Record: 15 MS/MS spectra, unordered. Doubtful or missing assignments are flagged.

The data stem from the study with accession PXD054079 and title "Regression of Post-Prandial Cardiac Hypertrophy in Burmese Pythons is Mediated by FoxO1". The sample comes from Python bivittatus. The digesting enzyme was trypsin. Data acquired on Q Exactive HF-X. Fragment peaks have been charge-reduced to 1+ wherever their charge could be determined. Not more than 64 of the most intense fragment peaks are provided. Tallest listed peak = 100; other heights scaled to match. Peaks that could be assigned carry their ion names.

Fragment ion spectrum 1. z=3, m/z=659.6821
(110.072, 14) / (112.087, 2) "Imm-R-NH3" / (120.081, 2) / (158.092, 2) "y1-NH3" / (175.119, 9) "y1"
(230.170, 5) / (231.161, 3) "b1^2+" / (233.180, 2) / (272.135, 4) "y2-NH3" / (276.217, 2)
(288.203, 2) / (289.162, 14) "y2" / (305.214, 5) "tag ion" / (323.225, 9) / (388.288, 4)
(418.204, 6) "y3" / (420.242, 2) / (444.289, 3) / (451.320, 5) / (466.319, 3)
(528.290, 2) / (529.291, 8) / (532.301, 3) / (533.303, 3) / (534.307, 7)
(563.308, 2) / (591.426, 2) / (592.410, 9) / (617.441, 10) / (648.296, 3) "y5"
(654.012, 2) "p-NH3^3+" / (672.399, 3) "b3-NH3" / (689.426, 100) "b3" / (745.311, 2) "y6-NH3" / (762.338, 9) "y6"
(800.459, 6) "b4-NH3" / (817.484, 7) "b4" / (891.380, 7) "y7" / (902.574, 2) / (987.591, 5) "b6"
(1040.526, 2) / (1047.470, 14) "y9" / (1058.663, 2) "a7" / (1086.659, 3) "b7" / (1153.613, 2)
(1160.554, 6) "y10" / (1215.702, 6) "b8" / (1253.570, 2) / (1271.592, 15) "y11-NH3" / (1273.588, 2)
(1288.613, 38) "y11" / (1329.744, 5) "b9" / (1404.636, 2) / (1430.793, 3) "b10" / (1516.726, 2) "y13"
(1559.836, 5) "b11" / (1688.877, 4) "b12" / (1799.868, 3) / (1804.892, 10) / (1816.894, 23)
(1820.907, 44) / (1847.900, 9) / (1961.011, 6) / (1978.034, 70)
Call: [TMTpro]-RLN[Deamidated]QIGVENTEENR (98%)
PTMs: a TMTpro tag on the N-terminus and deamidation on N3 | Chemical formula: C75[13C]7H138N24[15N]2O30 | Cleavages seen: 12 of 13 | Taxon: Python bivittatus | Order not fixed by the main ion series: L2-N3

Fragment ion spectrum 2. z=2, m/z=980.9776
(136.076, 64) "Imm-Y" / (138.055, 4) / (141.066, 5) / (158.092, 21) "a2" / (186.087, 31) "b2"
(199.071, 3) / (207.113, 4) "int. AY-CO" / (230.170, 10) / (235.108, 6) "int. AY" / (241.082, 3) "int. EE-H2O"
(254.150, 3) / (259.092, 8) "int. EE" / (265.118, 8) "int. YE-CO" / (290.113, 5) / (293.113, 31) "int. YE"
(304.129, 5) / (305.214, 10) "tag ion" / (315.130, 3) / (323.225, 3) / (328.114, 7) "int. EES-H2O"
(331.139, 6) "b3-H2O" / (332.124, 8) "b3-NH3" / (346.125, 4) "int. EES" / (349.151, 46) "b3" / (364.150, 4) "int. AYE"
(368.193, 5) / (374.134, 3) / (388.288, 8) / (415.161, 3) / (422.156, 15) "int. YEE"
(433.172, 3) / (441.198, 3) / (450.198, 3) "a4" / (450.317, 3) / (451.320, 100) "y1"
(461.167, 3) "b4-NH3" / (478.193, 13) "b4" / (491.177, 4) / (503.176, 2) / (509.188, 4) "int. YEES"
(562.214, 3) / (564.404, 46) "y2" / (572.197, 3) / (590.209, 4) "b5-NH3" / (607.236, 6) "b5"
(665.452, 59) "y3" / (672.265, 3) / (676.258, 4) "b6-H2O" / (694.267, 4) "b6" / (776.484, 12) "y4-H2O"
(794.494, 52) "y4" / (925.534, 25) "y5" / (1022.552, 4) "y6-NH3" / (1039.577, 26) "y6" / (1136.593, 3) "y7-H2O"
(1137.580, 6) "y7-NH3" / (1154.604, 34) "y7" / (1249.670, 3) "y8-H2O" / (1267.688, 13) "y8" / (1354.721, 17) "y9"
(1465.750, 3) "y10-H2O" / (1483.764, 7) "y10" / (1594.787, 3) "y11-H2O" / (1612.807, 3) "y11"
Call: NAYEESLDNMETLK[TMTpro] (99%)
PTMs: a TMTpro tag on K14 | Chemical formula: C77[13C]7H134N18[15N]2O31S | Cleavages seen: 12 of 13 | Taxon: Python bivittatus | Order not fixed by the main ion series: N1-A2

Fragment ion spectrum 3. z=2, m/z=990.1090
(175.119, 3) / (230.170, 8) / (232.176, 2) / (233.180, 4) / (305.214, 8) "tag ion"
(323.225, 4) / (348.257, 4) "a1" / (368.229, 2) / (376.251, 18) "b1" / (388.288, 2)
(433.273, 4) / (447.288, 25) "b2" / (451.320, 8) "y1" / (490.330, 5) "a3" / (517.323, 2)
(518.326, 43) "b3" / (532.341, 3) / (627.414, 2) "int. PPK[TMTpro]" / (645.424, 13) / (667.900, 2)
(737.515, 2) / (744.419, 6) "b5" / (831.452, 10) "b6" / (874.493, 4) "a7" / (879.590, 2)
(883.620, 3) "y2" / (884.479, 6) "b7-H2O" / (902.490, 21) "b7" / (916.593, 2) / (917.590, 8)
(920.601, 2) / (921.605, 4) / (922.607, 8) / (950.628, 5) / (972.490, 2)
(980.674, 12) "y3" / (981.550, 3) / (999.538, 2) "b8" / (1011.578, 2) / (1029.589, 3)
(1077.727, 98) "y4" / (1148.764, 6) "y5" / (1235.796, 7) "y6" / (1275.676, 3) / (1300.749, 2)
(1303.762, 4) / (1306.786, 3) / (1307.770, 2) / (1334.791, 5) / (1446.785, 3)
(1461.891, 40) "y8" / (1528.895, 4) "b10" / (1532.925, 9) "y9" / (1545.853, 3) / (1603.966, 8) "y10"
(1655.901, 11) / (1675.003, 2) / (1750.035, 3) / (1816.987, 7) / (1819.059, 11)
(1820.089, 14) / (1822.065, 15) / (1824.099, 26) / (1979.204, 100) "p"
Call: [TMTpro]-AAAPESAPPK[TMTpro]K[TMTpro] (99%)
PTMs: a TMTpro tag on the N-terminus, a TMTpro tag on K10 and a TMTpro tag on K11 | Chemical formula: C71[13C]21H154N16[15N]6O24 | Cleavages seen: 9 of 10 | Taxon: Python bivittatus | Order not fixed by the main ion series: P4-E5

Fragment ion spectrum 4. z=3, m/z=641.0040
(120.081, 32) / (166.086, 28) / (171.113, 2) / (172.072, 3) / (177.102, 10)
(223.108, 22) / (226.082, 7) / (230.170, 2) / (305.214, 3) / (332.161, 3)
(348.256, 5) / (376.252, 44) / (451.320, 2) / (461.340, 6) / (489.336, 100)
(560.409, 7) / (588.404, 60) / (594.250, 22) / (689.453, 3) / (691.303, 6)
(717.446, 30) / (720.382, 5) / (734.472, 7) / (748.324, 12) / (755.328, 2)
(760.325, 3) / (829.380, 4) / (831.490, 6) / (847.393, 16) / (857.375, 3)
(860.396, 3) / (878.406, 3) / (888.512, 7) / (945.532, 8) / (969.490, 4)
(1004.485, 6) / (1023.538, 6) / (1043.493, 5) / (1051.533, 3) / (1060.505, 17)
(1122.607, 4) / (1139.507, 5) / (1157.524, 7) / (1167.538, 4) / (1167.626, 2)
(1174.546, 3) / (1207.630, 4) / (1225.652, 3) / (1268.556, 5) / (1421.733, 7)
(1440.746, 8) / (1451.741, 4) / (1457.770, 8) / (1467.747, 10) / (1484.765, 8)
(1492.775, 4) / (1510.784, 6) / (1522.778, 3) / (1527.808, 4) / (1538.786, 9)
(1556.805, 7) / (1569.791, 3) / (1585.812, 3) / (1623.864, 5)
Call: no peptide assigned

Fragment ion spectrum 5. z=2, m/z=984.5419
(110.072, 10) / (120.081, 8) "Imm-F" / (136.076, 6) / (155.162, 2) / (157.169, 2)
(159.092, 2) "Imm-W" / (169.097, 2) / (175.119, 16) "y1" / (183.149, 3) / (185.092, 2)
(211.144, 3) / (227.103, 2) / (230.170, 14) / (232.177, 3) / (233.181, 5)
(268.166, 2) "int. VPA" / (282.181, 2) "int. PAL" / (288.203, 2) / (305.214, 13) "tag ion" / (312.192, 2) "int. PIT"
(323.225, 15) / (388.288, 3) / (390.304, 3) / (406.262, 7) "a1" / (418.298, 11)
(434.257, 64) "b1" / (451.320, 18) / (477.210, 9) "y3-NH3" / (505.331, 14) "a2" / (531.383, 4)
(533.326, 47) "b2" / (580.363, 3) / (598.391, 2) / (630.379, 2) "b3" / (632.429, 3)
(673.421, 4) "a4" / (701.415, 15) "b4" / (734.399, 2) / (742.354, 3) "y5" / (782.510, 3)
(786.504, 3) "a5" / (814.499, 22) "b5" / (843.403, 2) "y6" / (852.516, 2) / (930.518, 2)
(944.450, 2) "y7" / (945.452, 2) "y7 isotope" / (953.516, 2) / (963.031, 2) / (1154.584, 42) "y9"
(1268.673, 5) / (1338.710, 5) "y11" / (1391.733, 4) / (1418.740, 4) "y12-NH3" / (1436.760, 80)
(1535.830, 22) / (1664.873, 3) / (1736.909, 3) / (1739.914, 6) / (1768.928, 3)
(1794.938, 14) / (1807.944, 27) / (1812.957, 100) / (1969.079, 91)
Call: [TMTpro]-EVPALPITTTFW[Trp->Kynurenin]ER (90%)
PTMs: a TMTpro tag on the N-terminus and oxidation to kynurenine on W12 | Chemical formula: C85[13C]7H143N19[15N]2O26 | Cleavages seen: 9 of 13 | Taxon: Python bivittatus | Order not fixed by the main ion series: P6-I7, T10-E13

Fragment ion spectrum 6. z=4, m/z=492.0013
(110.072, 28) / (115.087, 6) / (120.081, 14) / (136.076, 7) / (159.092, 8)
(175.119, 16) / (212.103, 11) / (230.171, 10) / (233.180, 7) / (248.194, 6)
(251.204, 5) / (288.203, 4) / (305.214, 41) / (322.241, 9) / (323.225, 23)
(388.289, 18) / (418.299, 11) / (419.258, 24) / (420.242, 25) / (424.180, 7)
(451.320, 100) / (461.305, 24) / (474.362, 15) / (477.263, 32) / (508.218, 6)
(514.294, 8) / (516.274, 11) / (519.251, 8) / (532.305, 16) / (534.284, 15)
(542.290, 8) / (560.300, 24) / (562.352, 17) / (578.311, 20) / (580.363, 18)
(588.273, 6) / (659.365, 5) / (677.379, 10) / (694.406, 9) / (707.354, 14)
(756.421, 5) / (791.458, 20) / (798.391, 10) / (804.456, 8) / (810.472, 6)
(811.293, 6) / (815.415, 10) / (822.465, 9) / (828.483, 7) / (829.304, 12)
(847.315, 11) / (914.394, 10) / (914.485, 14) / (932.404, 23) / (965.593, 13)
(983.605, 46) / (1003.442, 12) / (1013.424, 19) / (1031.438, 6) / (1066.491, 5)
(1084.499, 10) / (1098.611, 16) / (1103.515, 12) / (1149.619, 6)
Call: no reliable match

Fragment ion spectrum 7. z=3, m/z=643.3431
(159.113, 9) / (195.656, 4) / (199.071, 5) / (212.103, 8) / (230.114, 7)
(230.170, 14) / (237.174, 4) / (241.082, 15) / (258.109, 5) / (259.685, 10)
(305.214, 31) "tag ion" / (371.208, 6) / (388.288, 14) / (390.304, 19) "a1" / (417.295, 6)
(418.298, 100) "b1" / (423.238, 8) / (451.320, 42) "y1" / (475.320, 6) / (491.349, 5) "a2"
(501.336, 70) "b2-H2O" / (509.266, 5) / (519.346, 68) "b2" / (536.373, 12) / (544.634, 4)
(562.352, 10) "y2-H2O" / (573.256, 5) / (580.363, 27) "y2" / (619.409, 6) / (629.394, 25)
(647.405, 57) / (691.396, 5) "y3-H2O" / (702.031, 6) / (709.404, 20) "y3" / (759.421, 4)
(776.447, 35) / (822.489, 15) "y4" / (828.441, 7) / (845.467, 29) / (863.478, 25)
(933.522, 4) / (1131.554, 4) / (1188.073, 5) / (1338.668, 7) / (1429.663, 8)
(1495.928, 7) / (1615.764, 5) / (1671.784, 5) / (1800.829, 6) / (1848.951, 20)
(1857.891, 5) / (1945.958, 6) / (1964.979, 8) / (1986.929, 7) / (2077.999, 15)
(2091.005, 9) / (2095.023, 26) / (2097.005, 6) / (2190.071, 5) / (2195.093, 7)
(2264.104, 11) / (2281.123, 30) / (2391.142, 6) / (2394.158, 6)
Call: [TMTpro]-LTNQN[Deamidated]DDLEEK[TMTpro] (60%) / [TMTpro]-LTN[Deamidated]QNDDLEEK[TMTpro] (20%) / [TMTpro]-LTNQ[Deamidated]NDDLEEK[TMTpro] (10%)
Taxon: Python bivittatus

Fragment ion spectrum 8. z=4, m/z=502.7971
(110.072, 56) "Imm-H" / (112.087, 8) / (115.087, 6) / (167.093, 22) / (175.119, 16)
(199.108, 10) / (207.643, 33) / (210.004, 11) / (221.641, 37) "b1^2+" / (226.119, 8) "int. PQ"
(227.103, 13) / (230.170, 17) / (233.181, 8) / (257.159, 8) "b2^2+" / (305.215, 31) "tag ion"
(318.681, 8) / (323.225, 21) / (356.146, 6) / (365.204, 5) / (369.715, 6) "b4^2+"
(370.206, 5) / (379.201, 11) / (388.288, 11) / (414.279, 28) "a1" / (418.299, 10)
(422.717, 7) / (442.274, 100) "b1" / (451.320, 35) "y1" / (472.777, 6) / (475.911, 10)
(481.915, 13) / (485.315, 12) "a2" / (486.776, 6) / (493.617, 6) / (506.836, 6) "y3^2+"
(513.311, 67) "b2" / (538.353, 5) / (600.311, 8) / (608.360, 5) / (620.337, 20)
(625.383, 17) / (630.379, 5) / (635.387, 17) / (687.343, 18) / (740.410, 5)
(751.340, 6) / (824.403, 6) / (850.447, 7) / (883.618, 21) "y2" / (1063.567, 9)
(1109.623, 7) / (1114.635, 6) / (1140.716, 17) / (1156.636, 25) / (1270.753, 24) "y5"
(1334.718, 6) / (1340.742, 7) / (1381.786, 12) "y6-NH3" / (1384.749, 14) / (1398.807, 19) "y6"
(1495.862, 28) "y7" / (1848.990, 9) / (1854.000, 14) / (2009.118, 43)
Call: [TMTpro]-HAPQEEQ[Deamidated]K[TMTpro]K[TMTpro] (65%) / [TMTpro]-HAPQ[Deamidated]EEQK[TMTpro]K[TMTpro] (30%)
The peaks do not settle the modification site.
Taxon: Python bivittatus

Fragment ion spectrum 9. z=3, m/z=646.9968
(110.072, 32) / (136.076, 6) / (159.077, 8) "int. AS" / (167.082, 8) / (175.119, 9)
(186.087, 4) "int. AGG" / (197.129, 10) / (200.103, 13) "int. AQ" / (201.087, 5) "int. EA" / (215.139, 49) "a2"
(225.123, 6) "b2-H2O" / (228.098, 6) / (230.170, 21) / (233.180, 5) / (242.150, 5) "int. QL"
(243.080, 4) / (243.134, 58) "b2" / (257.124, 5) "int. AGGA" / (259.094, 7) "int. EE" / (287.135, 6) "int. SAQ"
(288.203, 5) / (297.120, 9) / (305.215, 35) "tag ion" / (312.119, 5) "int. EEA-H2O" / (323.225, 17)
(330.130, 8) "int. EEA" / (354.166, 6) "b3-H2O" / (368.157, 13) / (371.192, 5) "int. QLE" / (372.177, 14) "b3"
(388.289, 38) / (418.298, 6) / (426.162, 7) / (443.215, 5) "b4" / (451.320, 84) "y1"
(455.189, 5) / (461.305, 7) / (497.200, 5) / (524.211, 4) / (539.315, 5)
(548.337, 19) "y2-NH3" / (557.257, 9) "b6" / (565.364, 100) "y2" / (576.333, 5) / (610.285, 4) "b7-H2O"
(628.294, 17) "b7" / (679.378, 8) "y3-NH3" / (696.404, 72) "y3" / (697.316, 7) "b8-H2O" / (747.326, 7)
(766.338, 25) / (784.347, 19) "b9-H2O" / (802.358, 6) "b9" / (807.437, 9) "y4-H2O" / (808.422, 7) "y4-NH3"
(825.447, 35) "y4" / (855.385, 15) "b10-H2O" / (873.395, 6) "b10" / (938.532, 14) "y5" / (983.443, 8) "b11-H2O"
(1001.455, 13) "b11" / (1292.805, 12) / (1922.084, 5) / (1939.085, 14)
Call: LEEAGGASSAQLEMNK[TMTpro] (99%)
PTMs: a TMTpro tag on K16 | Chemical formula: C74[13C]7H136N20[15N]2O30S | Cleavages seen: 12 of 15 | Taxon: Python bivittatus | Order not fixed by the main ion series: L1-E2

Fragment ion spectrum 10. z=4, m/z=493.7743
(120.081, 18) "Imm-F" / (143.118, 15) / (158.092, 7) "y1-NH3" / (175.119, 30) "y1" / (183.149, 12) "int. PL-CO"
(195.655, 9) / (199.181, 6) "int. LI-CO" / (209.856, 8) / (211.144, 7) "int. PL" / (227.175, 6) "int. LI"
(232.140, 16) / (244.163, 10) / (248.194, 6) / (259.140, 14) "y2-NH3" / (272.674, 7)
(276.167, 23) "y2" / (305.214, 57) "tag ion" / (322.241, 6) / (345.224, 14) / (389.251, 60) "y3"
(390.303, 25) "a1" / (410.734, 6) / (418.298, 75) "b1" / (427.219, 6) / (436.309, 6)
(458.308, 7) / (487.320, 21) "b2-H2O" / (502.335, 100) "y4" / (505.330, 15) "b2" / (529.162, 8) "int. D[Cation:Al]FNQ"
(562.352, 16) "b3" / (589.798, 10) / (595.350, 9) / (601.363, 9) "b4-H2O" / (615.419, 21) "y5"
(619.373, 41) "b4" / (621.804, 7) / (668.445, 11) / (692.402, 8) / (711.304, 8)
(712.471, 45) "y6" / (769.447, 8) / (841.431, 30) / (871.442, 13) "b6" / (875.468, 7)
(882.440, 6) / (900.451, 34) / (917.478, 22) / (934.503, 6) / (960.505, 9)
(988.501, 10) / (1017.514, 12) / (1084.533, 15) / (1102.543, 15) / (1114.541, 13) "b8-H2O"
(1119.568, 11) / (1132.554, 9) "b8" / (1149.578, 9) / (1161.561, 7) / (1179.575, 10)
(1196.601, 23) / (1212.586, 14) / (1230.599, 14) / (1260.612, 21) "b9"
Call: [TMTpro]-LSGGIDFNQPLIITR and an aluminium ion in place of three protons (+23.958 Da), position not fixed by the fragments (90%)
Taxon: Python bivittatus

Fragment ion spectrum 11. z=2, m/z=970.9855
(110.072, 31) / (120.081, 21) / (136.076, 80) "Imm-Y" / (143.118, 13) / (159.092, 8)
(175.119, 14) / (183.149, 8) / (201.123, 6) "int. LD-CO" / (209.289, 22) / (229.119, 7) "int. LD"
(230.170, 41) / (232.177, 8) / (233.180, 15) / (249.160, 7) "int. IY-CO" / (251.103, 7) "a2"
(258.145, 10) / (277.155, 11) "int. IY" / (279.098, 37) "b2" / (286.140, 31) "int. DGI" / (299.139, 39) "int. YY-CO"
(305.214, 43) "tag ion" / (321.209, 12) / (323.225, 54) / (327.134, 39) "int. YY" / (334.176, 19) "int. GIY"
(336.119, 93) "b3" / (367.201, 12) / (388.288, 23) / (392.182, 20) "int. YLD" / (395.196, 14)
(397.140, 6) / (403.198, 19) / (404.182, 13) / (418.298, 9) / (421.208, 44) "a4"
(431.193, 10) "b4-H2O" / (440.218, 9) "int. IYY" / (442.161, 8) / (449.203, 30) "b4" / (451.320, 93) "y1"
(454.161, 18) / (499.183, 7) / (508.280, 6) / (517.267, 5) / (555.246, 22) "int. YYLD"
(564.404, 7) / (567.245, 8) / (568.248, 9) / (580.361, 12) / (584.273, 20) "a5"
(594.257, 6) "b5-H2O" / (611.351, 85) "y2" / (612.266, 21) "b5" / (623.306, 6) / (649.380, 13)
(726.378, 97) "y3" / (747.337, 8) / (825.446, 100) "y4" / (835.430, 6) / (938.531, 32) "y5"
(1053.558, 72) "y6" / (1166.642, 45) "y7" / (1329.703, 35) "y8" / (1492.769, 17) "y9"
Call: YDGIYYLDIVDC[Carbamidomethyl]K[TMTpro] (99%)
PTMs: carbamidomethylation on C12 and a TMTpro tag on K13 | Chemical formula: C83[13C]7H134N16[15N]2O27S | Cleavages seen: 11 of 12 | Taxon: Python bivittatus | Order not fixed by the main ion series: Y1-D2

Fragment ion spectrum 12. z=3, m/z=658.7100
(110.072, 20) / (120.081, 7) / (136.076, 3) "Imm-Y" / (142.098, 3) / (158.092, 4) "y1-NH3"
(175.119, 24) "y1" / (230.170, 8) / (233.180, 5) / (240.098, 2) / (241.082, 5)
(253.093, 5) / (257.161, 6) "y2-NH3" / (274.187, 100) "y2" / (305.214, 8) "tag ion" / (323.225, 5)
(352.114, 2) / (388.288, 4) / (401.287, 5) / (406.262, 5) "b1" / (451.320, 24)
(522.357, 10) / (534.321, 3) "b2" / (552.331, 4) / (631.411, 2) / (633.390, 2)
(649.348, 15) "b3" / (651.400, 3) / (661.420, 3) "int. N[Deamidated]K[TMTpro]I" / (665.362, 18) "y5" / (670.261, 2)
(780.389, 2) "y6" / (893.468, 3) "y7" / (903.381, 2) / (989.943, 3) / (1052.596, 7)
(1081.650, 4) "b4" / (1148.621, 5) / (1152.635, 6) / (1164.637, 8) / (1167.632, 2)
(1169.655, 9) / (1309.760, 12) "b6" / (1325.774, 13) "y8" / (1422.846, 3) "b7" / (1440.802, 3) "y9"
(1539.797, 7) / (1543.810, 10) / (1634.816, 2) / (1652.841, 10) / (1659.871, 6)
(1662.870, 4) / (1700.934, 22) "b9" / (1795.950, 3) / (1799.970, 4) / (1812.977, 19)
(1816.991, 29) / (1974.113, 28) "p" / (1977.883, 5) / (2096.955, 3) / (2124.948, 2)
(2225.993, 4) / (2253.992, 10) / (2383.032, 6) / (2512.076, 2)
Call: [TMTpro]-TQN[Deamidated]K[TMTpro]IDLYDVR (99%)
PTMs: a TMTpro tag on the N-terminus, deamidation on N3 and a TMTpro tag on K4 | Chemical formula: C75[13C]14H146N18[15N]4O27 | Cleavages seen: 9 of 10 | Taxon: Python bivittatus | Order not fixed by the main ion series: Y8-D9

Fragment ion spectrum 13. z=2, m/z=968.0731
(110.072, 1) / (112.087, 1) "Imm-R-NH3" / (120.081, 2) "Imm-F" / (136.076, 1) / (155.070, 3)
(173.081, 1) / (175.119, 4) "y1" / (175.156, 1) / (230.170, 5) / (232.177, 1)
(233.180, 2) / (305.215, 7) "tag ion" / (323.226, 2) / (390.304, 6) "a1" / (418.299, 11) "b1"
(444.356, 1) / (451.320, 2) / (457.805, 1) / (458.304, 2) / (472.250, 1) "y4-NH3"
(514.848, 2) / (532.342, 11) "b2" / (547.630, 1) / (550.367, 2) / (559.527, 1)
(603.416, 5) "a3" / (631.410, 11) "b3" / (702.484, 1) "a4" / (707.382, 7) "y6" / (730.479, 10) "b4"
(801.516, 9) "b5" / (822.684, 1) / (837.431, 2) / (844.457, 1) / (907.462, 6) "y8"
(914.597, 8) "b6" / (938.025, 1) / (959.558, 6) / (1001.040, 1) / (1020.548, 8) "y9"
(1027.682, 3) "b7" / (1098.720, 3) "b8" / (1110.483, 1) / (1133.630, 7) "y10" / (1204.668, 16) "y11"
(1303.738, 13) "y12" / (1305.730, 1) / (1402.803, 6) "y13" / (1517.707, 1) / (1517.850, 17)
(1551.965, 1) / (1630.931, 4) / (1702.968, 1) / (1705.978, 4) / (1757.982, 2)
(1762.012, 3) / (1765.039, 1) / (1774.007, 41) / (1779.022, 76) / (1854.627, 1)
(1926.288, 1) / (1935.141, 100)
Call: [TMTpro]-LNVVAILAEFANISR selected as M+1 (99%)
PTMs: a TMTpro tag on the N-terminus | Chemical formula: C82[13C]7H149N21[15N]2O24 | Cleavages seen: 10 of 14 | Taxon: Python bivittatus | Order not fixed by the main ion series: F10-S14

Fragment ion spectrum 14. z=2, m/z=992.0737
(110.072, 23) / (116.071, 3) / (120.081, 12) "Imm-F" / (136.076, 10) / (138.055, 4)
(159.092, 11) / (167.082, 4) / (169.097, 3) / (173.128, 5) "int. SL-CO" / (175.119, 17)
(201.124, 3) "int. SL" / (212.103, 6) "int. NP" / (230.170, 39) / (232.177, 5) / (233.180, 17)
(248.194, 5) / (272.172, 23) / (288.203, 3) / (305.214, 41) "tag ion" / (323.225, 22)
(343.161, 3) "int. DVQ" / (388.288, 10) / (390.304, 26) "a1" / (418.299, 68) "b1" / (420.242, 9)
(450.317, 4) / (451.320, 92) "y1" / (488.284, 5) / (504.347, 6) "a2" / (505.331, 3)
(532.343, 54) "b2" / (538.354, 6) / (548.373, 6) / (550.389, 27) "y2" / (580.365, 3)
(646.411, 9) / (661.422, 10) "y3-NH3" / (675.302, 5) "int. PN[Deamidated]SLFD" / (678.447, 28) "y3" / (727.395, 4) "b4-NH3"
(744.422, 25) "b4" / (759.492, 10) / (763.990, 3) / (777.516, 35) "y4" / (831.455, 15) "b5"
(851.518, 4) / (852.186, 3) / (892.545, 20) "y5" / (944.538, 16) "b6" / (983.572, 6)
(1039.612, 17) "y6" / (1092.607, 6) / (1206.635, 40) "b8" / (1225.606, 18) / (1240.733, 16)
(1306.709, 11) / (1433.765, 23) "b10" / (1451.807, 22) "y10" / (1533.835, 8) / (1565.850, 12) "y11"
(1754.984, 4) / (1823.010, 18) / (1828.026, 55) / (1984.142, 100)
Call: [TMTpro]-INPN[Deamidated]SLFDVQVK[TMTpro] (95%)
PTMs: a TMTpro tag on the N-terminus, deamidation on N4 and a TMTpro tag on K12 | Chemical formula: C78[13C]14H149N17[15N]4O26 | Cleavages seen: 10 of 11 | Order not fixed by the main ion series: P3-N4

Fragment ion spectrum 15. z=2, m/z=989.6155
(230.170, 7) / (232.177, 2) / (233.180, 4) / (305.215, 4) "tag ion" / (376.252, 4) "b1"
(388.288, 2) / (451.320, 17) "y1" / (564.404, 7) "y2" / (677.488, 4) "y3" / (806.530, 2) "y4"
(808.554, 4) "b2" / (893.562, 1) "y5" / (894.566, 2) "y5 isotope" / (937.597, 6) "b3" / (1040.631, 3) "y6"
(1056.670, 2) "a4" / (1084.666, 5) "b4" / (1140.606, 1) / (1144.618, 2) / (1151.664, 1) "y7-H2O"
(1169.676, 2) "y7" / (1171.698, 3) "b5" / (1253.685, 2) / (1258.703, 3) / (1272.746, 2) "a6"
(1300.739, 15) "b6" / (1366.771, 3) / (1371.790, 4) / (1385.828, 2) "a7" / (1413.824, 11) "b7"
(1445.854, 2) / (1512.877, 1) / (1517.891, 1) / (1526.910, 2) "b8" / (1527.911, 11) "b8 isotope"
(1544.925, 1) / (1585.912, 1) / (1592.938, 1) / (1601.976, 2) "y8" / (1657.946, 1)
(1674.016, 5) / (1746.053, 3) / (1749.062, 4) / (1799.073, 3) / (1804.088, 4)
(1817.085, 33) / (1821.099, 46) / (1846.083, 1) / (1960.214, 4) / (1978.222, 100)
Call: [TMTpro]-AK[TMTpro]EFSEIIK[TMTpro] selected as M+1 (99%)
PTMs: a TMTpro tag on the N-terminus, a TMTpro tag on K2 and a TMTpro tag on K9 | Chemical formula: C73[13C]21H156N14[15N]6O24 | Cleavages seen: 8 of 8 | Taxon: Python bivittatus | Order not fixed by the main ion series: none